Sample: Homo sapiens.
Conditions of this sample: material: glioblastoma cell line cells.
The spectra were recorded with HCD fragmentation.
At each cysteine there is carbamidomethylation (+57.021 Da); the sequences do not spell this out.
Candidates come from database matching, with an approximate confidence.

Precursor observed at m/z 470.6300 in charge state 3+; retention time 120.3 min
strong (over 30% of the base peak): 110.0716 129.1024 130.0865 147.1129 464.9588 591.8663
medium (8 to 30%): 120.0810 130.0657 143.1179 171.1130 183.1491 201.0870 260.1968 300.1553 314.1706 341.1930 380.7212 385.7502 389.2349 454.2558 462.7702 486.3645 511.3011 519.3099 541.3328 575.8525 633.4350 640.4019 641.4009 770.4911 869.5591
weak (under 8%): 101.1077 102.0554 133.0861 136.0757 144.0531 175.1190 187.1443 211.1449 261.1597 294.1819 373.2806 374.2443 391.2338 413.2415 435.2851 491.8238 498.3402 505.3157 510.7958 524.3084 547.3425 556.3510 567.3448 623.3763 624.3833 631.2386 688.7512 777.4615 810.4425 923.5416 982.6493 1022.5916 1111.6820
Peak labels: 147.11 y1; 260.20 y2; 373.28 y3; 187.14 y3(2+); 486.36 y4; 633.44 y5; 770.49 y6; 385.75 y6(2+); 869.56 y7; 435.29 y7(2+); 982.65 y8; 491.82 y8(2+); 1111.68 y9; 556.35 y9(2+); 591.87 y10(2+); 641.40 y11(2+); 541.33 b5; 640.40 b6; 777.46 b7; 389.23 b7(2+); 462.77 b8(2+); 519.31 b9(2+); 575.85 b10(2+); 129.10 y1-H2O; 130.09 y1-NH3; 547.34 y9-H2O(2+); 211.14 b2-NH3; 524.31 b5-NH3; 623.38 b6-NH3; 380.72 b7-NH3(2+); 454.26 b8-NH3(2+); 510.80 b9-NH3(2+); 567.34 b10-NH3(2+); 101.11 a1; 464.96 precursor-NH3(3+); 143.12 internal VA-CO; 171.11 internal VA; 201.09 internal AE; 261.16 internal FL; 300.16 internal VAE; 314.17 internal AEL; 374.24 internal FLL; 413.24 internal VAEL; 511.30 internal HFLL; 102.06 immonium E; 110.07 immonium H; 120.08 immonium F
Peptide: KVAELVHFLLLK - good, 90%
Molecular formula: C69H116N16O15
Calculated mass: 1408.8806 Da
Precursor mass error: -8.8 ppm
From protein: Melanoma-associated antigen 3 (MAGEA3, P43357)
Position in protein: 112-123
Neutral mass: 1408.868 Da
Residues whose order the peaks leave open: none